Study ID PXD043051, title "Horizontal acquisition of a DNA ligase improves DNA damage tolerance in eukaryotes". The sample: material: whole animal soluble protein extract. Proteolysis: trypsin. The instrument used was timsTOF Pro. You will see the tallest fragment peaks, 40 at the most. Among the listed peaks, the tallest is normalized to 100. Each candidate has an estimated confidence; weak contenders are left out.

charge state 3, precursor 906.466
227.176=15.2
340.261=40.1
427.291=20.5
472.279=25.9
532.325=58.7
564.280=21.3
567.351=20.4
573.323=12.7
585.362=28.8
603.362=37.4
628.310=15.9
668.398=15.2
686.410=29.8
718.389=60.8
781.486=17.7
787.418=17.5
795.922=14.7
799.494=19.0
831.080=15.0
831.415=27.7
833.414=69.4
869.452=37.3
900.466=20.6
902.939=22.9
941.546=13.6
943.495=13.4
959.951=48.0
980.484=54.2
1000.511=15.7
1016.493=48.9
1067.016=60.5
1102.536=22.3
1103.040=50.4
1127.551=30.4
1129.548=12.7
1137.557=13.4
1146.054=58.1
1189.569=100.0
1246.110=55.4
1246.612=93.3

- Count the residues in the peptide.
  24 residues in total.

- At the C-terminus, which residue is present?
  Arginine, R.

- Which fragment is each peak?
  {"y4": 532.325, "y5": 603.362, "y6": 718.389, "y7": 833.414, "y8": 980.484, "y9": 1127.551, "y9++": 564.280, "y10++": 628.310, "y16++": 959.951, "y17++": 1016.493, "y18++": 1067.016, "y19++": 1102.536, "y20++": 1146.054, "y21++": 1189.569, "y22++": 1246.110, "y22+++": 831.080, "b2": 227.176, "b3": 340.261, "b4": 427.291, "b6": 585.362, "b7": 686.410, "b8": 799.494, "b15++": 795.922, "b16++": 869.452, "b18++": 1000.511, "b6-H2O": 567.351, "b7-H2O": 668.398, "b8-H2O": 781.486, "parent-H2O+++": 900.466, "y22+++ iso1": 831.415, "y19++ iso1": 1103.040, "y22++ iso1": 1246.612}

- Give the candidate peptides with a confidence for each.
  LLISSATLDADKFSQFFDDAPIFR
Chance of being right: 99%